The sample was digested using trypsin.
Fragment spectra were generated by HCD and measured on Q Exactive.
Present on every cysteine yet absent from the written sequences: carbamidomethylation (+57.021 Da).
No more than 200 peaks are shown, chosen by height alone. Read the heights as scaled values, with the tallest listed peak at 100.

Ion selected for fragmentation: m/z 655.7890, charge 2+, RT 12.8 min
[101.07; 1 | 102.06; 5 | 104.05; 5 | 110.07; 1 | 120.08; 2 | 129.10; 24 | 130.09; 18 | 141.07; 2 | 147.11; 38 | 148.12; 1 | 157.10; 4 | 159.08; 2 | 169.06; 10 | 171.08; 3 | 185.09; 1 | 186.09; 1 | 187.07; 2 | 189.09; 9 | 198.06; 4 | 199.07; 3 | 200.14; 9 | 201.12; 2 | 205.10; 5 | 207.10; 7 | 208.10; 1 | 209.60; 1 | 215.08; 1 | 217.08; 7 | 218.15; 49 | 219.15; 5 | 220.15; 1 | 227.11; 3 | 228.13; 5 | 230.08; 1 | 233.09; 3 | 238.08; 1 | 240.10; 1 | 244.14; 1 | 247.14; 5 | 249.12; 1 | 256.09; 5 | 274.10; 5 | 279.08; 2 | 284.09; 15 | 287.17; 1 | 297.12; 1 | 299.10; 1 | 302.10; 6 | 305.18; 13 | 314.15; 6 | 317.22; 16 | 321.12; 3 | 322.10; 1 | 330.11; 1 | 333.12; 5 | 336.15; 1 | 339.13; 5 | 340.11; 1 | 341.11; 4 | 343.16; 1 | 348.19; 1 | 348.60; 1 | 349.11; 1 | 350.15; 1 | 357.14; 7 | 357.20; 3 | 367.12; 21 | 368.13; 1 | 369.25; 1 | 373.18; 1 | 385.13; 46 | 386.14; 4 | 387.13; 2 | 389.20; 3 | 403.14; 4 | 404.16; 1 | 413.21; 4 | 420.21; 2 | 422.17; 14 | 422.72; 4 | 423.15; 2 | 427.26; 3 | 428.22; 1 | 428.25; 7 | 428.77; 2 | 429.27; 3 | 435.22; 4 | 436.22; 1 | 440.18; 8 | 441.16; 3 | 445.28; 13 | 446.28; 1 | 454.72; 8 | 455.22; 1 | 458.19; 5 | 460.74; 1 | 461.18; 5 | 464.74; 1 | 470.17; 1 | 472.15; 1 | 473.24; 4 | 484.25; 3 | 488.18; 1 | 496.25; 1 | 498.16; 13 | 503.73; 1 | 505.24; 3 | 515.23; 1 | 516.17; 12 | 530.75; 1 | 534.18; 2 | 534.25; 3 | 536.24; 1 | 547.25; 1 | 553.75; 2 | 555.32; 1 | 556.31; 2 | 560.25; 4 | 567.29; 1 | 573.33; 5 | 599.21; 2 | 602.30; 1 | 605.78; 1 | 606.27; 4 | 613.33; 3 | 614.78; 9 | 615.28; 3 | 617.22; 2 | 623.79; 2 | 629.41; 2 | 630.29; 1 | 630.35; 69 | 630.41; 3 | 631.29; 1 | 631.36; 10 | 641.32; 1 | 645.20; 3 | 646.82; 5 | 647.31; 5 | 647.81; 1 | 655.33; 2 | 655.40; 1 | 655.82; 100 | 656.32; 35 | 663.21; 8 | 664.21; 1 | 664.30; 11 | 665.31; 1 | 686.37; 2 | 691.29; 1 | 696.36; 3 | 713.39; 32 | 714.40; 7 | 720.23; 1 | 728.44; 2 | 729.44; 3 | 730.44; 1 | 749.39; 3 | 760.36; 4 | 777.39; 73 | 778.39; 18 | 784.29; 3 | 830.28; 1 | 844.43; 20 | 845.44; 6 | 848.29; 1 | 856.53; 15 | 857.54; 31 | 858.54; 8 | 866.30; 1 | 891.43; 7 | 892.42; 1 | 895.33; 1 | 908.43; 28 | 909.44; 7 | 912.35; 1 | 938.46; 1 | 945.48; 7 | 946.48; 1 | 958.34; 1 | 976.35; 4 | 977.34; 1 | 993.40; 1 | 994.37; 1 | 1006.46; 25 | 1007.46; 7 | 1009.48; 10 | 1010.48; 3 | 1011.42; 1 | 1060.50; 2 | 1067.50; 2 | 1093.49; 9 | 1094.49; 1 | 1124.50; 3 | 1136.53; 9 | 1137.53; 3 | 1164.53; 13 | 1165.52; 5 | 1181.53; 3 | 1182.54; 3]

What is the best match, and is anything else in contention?
- EGDTMM[Oxidation]GQQVAK	almost certain

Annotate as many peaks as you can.
777.39 = y7+, 630.35 = y6+, 218.15 = y2+, 385.13 = b4-H2O+, 147.11 = y1+, 713.39 = y7-CH4SO+, 908.43 = y8+, 129.10 = y1-H2O+, 844.43 = y8-CH4SO+, 130.09 = y1-NH3+, 778.39 = y7+ isotope, 317.22 = y3+, 284.09 = b3-H2O+, 445.28 = y4+, 516.17 = b5-H2O+, 631.36 = y6+ isotope, 169.06 = b2-H2O+, 1009.48 = y9+, 189.09 = DT-CO internal, 200.14 = y2-H2O+, 663.21 = b6-H2O+, 454.72 = y8++, 909.44 = y8+ isotope, 217.08 = DT internal, 945.48 = y9-CH4SO+, 428.25 = y4-NH3+, 714.40 = y7-CH4SO+ isotope, 845.44 = y8-CH4SO+ isotope, 314.15 = GQQ internal, 302.10 = b3+, 573.33 = y5+, 102.06 = a1+, 461.18 = M[Oxidation]GQQ internal, 205.10 = TM-CO internal, 333.12 = M[Oxidation]GQ internal, 228.13 = QV internal, 274.10 = a3+, 104.05 = immonium M, 473.24 = y9-CH4SO++, 760.36 = y7-NH3+, 403.14 = b4+, 413.21 = GQQV internal, 976.35 = b9-H2O+, 386.14 = b4-H2O+ isotope, 422.72 = y8-CH4SO++, 1181.53 = y11+, 233.09 = TM internal, 613.33 = y6-NH3+, 199.07 = DT-H2O internal, 357.20 = y7-CH4SO++, 427.26 = y4-H2O+, 1182.54 = y11+ isotope, 1010.48 = y9+ isotope, 389.20 = y7++, 505.24 = y9++, 1124.50 = y10+, 553.75 = y10-H2O++, 534.18 = b5+, 159.08 = a2+, 187.07 = b2+, 201.12 = y2-NH3+, 1060.50 = y10-CH4SO+, 617.22 = b6-CH4SO+, 279.08 = MM[Oxidation] internal, 556.31 = y5-NH3+, 623.79 = prec-CH4SO++, 994.37 = b9+, 848.29 = b8-H2O+, 101.07 = immonium Q, 720.23 = b7-H2O+, 215.08 = TM-H2O internal, 446.28 = y4+ isotope, 664.21 = b6-H2O+ isotope, 946.48 = y9-CH4SO+ isotope, 455.22 = y8++ isotope, 148.12 = y1+ isotope, 186.09 = GQ internal, 866.30 = b8+, 977.34 = b9-H2O+ isotope
Further peaks fit a co-eluting peptide: SREYQLNDSAK (2+), giving 244.14 = b2+, 305.18 = y3+, 373.18 = b3+, 420.21 = y4+, 534.25 = y5+, 536.24 = b4+, 664.30 = b5+, 891.43 = b7+, 938.46 = y8+, 1006.46 = b8+, 1067.50 = y9+, 1093.49 = b9+, 1164.53 = b10+